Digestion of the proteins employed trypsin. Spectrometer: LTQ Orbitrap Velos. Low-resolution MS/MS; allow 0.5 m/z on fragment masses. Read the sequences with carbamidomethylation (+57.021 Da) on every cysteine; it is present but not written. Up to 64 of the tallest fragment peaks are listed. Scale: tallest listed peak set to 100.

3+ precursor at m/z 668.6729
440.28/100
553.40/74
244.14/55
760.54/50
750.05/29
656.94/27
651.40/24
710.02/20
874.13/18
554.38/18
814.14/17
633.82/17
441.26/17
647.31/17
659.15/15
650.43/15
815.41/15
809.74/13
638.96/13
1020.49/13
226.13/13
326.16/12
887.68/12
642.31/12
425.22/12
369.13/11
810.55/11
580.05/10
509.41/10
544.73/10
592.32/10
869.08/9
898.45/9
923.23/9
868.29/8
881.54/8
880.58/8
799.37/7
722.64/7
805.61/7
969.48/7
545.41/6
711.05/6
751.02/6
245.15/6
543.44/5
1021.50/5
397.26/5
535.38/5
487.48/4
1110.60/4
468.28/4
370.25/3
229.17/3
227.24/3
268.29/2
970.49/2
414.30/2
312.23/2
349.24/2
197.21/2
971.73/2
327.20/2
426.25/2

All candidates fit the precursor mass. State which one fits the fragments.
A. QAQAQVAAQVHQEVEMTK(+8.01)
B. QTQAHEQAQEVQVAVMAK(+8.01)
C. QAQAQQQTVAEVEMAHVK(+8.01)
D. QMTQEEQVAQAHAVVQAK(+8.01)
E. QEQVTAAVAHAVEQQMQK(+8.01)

The peptide is QEQVTAAVAHAVEQQMQK(+8.01) (E). Count of matched b and y ions: 2 for A, 3 for B, 2 for C, 4 for D and 11 for E.

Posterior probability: 0.99
Peak identities: 553.40 [y9++ or b11++] | 760.54 [y14++] | 710.02 [y13++] | 874.13 [y16++] | 638.96 [y11++] | 369.13 [b3-NH3] | 509.41 [b10-H2O++] | 544.73 [y9-H2O++ or b11-H2O++] | 898.45 [y7 or b9] | 799.37 [y6] | 969.48 [y8] | 397.26 [y3-NH3] | 370.25 [b3-NH3 13C] | 970.49 [y8 13C] | 414.30 [y3]